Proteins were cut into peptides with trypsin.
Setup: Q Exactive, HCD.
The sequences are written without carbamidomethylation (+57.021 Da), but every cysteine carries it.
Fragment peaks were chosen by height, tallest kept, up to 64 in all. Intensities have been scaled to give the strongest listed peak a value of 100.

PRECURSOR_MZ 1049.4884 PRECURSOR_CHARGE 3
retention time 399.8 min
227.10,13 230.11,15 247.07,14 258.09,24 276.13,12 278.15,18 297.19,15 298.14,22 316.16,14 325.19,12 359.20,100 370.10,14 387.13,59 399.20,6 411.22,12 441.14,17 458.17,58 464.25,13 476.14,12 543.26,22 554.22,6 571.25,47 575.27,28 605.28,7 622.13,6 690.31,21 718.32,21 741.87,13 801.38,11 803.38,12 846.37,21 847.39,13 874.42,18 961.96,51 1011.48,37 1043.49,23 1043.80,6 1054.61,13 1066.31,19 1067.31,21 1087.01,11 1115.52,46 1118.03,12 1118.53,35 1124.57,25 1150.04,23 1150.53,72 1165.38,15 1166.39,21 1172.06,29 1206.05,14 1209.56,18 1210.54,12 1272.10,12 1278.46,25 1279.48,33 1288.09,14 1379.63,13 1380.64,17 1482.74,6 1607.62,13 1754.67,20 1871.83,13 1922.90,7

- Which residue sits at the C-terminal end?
  Arginine [R].

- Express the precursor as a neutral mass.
  3145.443 Da. Working: subtract the proton mass 1.00728 from the m/z, then multiply by 3.

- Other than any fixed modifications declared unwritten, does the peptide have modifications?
  Nope.

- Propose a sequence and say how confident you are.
  MDNDQSLLGSYPVEDNMIIHAIDTDPSR
Confidence: 0.99

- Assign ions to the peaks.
  247.07 → b2
359.20 → y3
476.14 → b4
575.27 → y5
690.31 → y6
741.87 → y13++
803.38 → y7
874.42 → y8
961.96 → y17++
1011.48 → y9
1043.49 → y18++
1043.80 → parent-NH3+++
1087.01 → y19++
1115.52 → y20++
1124.57 → y10
1172.06 → y21++
1272.10 → y23++
1482.74 → y13
1922.90 → y17

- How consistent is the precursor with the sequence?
  The calculated value is m/z 1049.4850, and the resulting error is +3.2 ppm.

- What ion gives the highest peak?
  For m/z 359.20, the assignment is y3: the last 3 residues (PSR), charge 1+.